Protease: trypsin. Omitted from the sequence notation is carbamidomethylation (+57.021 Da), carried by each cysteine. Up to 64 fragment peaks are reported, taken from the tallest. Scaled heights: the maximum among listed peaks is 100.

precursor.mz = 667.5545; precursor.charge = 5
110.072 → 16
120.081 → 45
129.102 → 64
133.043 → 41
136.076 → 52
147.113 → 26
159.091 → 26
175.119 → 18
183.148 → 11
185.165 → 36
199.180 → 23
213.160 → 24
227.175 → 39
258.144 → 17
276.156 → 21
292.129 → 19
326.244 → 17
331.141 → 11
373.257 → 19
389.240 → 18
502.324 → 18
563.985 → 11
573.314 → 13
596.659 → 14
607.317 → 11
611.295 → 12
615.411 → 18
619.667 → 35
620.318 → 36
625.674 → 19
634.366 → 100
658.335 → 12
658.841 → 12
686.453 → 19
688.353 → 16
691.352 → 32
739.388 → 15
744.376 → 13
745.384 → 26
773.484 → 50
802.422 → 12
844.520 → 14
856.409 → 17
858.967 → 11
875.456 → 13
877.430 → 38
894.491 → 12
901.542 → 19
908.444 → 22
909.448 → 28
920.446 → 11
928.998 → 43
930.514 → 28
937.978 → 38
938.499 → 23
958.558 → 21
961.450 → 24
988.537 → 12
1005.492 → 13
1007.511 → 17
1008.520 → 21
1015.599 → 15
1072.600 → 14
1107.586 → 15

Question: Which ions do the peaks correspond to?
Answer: 147.11 = y(1) +K; 276.16 = y(2) +E; 389.24 = y(3) +I; 502.32 = y(4) +L; 615.41 = y(5) +L; 686.45 = y(6) +A; 773.48 = y(7) +S; 844.52 = y(8) +A; 901.54 = y(9) +G; 958.56 = y(10) +G; 1072.60 = y(12) +GG; 213.16 = b(2) +IV; 875.46 = b(8); 988.54 = b(9) +L; 802.42 = b(15)++; 858.97 = b(16)++ +L; 894.49 = b(17)++ +A; 596.66 = b(17)+++; 625.67 = b(18)+++ +S; 129.10 = y(1)-H2O; 258.14 = y(2)-H2O; 929.00 = b(18)-H2O++; 185.17 = a(2); 110.07 = imm(H); 120.08 = imm(F); 133.04 = imm(C(cam))

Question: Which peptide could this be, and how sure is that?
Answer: IVVHM(ox)AHALKPGEFGLASICNGGGGASALLIEK
Conf.: very high, 99%
Apparently also in the isolation window: SGWQWAGGSPFR, 2+, precursor 668.31. Ions: 175.12 = y(1); 331.14 = b(3); 620.32 = y(6); 691.35 = y(7); 877.43 = y(8); 1005.49 = y(9)